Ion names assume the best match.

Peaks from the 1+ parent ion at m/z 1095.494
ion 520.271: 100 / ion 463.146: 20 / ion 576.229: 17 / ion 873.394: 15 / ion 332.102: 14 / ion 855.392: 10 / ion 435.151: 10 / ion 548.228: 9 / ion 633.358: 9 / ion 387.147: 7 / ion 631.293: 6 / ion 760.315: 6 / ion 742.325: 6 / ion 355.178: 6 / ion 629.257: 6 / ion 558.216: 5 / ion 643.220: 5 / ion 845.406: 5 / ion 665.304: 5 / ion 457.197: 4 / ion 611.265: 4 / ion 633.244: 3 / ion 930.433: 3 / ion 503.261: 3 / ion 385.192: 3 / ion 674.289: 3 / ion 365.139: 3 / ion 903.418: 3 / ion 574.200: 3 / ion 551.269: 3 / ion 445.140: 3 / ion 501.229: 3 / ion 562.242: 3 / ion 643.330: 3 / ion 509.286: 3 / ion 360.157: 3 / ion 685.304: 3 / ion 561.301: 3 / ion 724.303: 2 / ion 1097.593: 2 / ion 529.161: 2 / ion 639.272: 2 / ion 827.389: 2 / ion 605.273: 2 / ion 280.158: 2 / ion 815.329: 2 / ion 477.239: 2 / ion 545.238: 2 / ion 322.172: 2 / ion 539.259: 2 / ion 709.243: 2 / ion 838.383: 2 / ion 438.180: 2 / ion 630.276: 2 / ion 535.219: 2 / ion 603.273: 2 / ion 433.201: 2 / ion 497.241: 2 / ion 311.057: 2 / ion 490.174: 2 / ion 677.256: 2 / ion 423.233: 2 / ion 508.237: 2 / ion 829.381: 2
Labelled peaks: 322.17 y(3) | 332.10 b(3) | 360.16 int. DMI | 435.15 a(4) | 463.15 b(4) | 520.27 y(5) | 548.23 a(5) | 558.22 b(5)-H2O | 576.23 b(5) | 633.36 y(6) | 845.41 a(8) | 855.39 b(8)-H2O | 873.39 b(8) | 930.43 b(9)
Rank 1: SEDMIPTVGF (confidence 0.99)
Formula: C48H74N10O17S | Theoretical neutral mass: 1094.4954 Da | Explained intensity: 60% | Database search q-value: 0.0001 | Source protein: ADP-ribosylation factor-like protein 8B (ARL8B, Q9NVJ2) | Measured neutral mass: 1094.487 Da | Residues whose order the peaks leave open: S1-D3, P6-T7

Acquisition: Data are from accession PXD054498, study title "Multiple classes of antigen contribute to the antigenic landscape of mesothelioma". The origin of the sample is Homo sapiens. The sample: material: pleural effusion cells; clinical group: epithelioid malignant pleural mesothelioma; extract: HLA class I peptides (W6/32 immunoprecipitation). No enzymatic digestion preceded the measurement of these peptides. The mass spectrometer was Bruker Daltonics timsTOF series.